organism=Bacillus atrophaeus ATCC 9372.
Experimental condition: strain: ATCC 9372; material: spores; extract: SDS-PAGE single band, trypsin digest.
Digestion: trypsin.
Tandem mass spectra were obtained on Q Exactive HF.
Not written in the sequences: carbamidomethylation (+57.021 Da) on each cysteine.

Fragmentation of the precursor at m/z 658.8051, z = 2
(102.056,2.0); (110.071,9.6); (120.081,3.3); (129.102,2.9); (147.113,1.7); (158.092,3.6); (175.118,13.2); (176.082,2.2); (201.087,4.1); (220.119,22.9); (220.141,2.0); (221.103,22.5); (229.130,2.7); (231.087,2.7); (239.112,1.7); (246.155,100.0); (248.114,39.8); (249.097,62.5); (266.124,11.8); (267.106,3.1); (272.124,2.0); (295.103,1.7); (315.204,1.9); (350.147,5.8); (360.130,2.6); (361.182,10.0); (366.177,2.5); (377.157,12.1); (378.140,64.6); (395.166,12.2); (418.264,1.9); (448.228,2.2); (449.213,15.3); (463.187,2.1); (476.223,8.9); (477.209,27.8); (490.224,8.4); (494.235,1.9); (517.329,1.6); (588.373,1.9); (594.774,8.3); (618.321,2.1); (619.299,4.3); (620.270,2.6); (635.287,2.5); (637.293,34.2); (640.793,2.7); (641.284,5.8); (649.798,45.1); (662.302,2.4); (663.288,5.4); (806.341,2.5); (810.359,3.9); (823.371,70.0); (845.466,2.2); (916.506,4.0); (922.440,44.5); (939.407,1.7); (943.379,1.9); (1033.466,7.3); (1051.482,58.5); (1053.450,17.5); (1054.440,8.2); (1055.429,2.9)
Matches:
- QHEVWFEDAR	99%
Modified residues: none; Calculated mass: 1315.5945 Da; Protein match: Spore peptidoglycan hydrolase (BATR1942_18690, A0ABN3ZFU9); Protein's organism: Bacillus atrophaeus
Peaks accounted for:
175.118 → y1+
246.155 → y2+
361.182 → y3+
490.224 → y4+
637.293 → y5+
823.371 → y6+
922.440 → y7+
1051.482 → y8+
594.774 → y9++
266.124 → b2+
395.166 → b3+
494.235 → b4+
158.092 → y1-NH3+
229.130 → y2-NH3+
620.270 → y5-NH3+
806.341 → y6-NH3+
1033.466 → y8-H2O+
248.114 → b2-H2O+
249.097 → b2-NH3+
377.157 → b3-H2O+
378.140 → b3-NH3+
476.223 → b4-H2O+
477.209 → b4-NH3+
662.302 → b5-H2O+
663.288 → b5-NH3+
810.359 → b6-NH3+
649.798 → precursor-H2O++
239.112 → int. HE-CO
267.106 → int. HE
366.177 → int. HEV
102.056 → imm(E)
110.071 → imm(H)
120.081 → imm(F)